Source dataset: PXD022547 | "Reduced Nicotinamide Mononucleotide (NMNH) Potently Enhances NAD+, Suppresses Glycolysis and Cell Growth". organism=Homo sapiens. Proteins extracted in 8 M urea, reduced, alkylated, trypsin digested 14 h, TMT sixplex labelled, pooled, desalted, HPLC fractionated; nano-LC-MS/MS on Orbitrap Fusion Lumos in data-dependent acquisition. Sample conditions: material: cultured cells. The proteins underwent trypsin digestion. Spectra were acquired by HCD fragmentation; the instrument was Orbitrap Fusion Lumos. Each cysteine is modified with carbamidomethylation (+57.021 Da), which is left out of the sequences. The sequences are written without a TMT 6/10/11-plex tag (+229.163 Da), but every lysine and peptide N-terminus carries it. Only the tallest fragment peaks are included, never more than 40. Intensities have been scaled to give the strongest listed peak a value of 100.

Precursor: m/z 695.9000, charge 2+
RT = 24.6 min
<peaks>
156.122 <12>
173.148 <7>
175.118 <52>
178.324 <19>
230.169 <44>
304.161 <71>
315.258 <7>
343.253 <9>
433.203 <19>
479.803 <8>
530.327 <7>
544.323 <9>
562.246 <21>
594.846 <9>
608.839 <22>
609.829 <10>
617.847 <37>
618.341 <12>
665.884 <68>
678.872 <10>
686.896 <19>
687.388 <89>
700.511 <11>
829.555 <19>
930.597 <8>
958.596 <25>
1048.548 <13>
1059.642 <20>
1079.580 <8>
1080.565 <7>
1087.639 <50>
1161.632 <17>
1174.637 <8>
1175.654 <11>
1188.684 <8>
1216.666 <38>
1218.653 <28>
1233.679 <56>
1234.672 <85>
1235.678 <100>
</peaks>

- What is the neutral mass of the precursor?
  It comes to 1389.785 Da, via (m/z − 1.00728) × 2.

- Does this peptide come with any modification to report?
  No reportable modification.

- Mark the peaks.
  y1 +R = 175.118; y2 +E = 304.161; y3 +E = 433.203; y4 +E = 562.246; y6 +KE = 1048.548; b1 +L = 343.253; b2 +K = 700.511; b3 +E = 829.555; b4 +E = 958.596; b4²⁺ = 479.803; b5 +E = 1087.639; b5²⁺ = 544.323; b6²⁺ +E = 608.839; a1 = 315.258; a4 = 930.597; a5 = 1059.642; prec-H2O²⁺ = 686.896; prec-NH3²⁺ = 687.388; intact tag = 230.169

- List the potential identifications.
  #1 LKEEEER (prob. 90%)
#2 IKEEEER (prob. 5%)
I/L variants: identical fragment masses.

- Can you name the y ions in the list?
  y1, y2, y3, y4 and y6.

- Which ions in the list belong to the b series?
  b1, b2, b3, b4, b5 and b6.

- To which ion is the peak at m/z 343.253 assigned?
  The identity of the m/z 343.253 peak is b1: the first residue (L), charge 1+.